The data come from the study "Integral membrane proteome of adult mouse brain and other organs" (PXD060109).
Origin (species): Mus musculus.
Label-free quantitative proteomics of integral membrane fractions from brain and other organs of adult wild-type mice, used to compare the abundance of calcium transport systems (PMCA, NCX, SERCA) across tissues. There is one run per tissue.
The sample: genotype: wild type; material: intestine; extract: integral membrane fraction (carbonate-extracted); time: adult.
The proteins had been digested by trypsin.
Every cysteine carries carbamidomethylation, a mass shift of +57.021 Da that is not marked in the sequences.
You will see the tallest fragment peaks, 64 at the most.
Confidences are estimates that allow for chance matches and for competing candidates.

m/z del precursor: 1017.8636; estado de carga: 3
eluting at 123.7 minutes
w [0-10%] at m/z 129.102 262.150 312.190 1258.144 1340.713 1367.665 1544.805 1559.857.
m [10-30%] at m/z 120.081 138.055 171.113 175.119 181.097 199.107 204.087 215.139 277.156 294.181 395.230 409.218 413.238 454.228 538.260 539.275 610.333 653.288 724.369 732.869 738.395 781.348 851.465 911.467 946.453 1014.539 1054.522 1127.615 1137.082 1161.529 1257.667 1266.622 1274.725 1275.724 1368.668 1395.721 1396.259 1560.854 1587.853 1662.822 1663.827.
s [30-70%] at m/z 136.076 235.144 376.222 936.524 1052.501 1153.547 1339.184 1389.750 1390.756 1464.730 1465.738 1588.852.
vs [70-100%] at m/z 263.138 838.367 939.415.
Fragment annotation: 939.415 y8, 263.138 b2, 838.367 y7, 1390.756 b12+i, 1153.547 y10, 1389.750 b12, 235.144 a2, 1465.738 y13+i, 136.076 imm Y, 1052.501 y9, 1588.852 b14+i, 936.524 b7, 1464.730 y13, 376.222 b3, 1587.853 b14, 199.107 int PT, 732.869 y13^2, 1266.622 y11, 171.113 int GI, 1663.827 y15+i, 538.260 y4, 1275.724 b11+i, 1395.721 b25^2, 181.097 int PT-H2O, 1274.725 b11, 294.181 int PTL-H2O, 175.119 y1, 120.081 imm F, 1662.822 y15, 1257.667 b23^2, 277.156 int YI, 1368.668 y12+i, 1127.615 b21-NH3^2, 413.238 int TPTL, 1560.854 a14+i, 215.139 int TL, 653.288 y5, 409.218 y3, 781.348 y6, 454.228 int PAGID, 1559.857 a14, 262.150 y2, 312.190 int PTL, 1367.665 y12
Possible identities:
1. VYIYLQRPAGIDPTPTLTLTGQDEFSR, probability 0.99
Error: -0.8 ppm | Backbone bonds with an ion: 18 of 26 | From protein: Integrin alpha-5 (Itga5, P11688) | Location: 368-394 | Protein's organism: Mus musculus | Neutral mass: 3050.569 Da | Residues the ladder does not order: V1-Y2, Y4-R7, P8-I11, P13-T14